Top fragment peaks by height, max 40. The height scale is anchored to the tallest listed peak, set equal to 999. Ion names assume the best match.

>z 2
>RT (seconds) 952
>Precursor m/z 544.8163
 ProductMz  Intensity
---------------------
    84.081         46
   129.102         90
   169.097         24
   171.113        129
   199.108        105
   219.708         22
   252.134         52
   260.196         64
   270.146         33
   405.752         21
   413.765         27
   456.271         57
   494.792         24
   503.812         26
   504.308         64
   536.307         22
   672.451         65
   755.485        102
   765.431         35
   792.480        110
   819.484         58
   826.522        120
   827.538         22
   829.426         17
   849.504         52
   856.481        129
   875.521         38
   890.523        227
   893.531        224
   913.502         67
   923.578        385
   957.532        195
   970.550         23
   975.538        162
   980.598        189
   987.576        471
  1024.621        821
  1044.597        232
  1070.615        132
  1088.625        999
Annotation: 260.20 (y2), 672.45 (y5), 819.48 (y6), 890.52 (y7), 987.58 (y8), 199.11 (b2), 270.15 (b3), 829.43 (b7), 957.53 (b8), 755.49 (y6-CH4SO), 826.52 (y7-CH4SO), 923.58 (y8-CH4SO), 970.55 (y8-NH3), 252.13 (b3-H2O), 765.43 (b7-CH4SO), 893.53 (b8-CH4SO), 171.11 (a2), 536.31 (prec-NH3^2), 1088.63 (prec), 84.08 (immonium K-NH3)
Suggested sequence: TPAM[Oxidation]QRKKL - 0.99
PTMs: oxidation on M4 | Formula: C46H85N15O13S | Theoretical neutral mass: 1087.6172 Da | Precursor error: +0.8 ppm | Share of listed intensity explained: 59% | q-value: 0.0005 | Organism: Homo sapiens | Neutral mass: 1087.618 Da

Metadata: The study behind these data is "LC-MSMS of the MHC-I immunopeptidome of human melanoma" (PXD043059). The origin of the sample is Homo sapiens. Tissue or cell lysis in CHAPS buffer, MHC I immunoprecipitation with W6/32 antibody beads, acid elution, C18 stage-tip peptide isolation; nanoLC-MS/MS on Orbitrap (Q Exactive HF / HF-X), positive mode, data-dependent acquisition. Conditions of this sample: extract: MHC class I immunoprecipitated peptides. Undigested sample; no protease applied.